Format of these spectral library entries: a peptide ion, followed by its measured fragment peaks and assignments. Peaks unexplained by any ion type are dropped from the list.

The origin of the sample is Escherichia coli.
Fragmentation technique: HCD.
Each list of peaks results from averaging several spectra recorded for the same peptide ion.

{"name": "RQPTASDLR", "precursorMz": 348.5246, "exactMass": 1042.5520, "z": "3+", "ms2": [[84.045,314,"imm(Q-NH3)"],[86.097,999,"imm(L/I)"],[112.087,132,"imm(R-NH3)"],[158.093,134,"y1-NH3"],[175.119,713,"y1"],[233.132,217,"b4-H2O^2"],[237.123,183,"y4-NH3^2"],[285.167,668,"b2"],[288.203,977,"y2"],[403.231,156,"y3"],[465.258,132,"b4-H2O"],[490.263,348,"y4"],[561.301,213,"y5"]]}
Chance of being right: 0.99